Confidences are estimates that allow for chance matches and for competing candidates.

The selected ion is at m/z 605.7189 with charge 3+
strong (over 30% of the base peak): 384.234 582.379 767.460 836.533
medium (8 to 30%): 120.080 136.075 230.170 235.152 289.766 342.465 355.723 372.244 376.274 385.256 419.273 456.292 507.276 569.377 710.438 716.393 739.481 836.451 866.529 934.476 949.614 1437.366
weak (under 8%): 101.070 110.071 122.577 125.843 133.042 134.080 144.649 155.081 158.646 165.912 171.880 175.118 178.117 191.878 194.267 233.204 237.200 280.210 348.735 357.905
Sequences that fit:
1) [TMT6plex]-AAPLQGVLPGLLAPLR [99%]
Chemical formula: C82[13C]4H148N21[15N]O20
Theoretical neutral mass: 1814.1345 Da
Error: +0.2 ppm
Matched intensity: 53%
Protein: Collagen type VI alpha 3 chain (COL6A3, A0ABI7X184)
Position in protein: 404-419
Fragment ions: 101.070 (imm Q), 155.081 (int. PG), 175.118 (y1), 230.170 (whole tag), 372.244 (b2), 385.256 (y3), 456.292 (y4), 569.377 (y5), 582.379 (b4), 710.438 (b5), 739.481 (y7), 767.460 (b6), 836.533 (y8), 866.529 (b7), 949.614 (y9)

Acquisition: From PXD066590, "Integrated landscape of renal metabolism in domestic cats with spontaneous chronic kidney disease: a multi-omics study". Organism of origin: Felis catus. Recorded for this sample: material: kidney cortex. Peptides were generated by digestion with trypsin. Acquisition instrument: Orbitrap Fusion Lumos.